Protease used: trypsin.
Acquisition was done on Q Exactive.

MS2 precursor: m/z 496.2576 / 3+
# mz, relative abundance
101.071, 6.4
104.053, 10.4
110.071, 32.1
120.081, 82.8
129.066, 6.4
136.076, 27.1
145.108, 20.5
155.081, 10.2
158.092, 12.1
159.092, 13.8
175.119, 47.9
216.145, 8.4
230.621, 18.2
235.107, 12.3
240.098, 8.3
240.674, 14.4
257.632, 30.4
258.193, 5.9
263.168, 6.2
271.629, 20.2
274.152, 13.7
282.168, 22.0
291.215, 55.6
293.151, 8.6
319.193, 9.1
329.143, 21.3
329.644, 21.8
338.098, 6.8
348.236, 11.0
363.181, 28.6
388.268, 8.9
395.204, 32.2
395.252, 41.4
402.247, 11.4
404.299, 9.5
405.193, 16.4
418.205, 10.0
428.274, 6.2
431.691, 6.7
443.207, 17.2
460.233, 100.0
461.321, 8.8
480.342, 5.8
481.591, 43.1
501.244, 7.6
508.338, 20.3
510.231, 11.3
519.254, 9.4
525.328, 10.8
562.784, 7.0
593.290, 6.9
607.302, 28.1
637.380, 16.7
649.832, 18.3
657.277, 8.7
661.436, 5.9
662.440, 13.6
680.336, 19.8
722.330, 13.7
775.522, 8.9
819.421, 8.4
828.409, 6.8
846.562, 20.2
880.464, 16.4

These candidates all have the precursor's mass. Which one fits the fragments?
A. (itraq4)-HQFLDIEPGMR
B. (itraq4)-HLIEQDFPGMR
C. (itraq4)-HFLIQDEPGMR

Choice B, (itraq4)-HLIEQDFPGMR. Count of matched b and y ions: 5 for A, 12 for B and 5 for C.

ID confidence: firm
Annotation:
101.071 → Imm-Q
104.053 → Imm-M
110.071 → Imm-H
120.081 → Imm-F
145.108 → whole tag
155.081 → int PG
158.092 → y1-NH3
175.119 → y1
230.621 → y4(2+)
282.168 → b1
319.193 → b4(2+)
363.181 → y3
395.252 → b2
443.207 → y4-NH3
460.233 → y4
480.342 → a3
508.338 → b3
607.302 → y5
637.380 → b4
722.330 → y6
880.464 → b6